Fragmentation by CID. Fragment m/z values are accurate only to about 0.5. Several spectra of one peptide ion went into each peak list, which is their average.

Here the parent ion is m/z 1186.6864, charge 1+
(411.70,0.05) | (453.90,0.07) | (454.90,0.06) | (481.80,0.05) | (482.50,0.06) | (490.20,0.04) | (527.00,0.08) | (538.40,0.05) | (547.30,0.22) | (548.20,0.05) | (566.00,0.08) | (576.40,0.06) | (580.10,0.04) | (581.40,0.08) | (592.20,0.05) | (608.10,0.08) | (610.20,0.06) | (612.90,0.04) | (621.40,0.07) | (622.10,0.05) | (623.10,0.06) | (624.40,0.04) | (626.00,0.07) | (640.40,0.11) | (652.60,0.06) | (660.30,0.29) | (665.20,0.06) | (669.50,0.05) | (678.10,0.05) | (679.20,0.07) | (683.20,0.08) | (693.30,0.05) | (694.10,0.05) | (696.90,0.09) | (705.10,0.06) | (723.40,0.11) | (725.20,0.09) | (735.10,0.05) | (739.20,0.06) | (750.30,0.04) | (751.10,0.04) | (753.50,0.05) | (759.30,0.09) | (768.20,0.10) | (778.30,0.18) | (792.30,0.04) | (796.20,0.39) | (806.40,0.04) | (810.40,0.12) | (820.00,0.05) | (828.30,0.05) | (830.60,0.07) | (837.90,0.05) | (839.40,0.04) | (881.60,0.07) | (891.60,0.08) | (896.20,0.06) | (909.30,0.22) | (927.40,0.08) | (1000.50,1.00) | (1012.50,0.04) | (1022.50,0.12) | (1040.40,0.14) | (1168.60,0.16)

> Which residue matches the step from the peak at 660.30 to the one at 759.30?
The gap is 99.00, which matches valine (V), residue mass 99.07.

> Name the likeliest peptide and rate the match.
ADGLAVIGVLMK (0.99)

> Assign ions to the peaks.
547.30	y5+
548.20	y5+ isotope
640.40	b7+
660.30	y6+
759.30	y7+
768.20	a9+
778.30	b9-H2O+
796.20	b9+
909.30	b10+
1000.50	y10+
1022.50	b11-H2O+
1040.40	b11+
1168.60	p-H2O+

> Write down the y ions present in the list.
y5, y6, y7 and y10.

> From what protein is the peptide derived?
Carbonic anhydrase 1 (CA1, P00915), residues 139 to 150.

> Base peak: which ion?
At m/z 1000.50: y10+, corresponding to the last 10 residues (GLAVIGVLMK), charge 1+.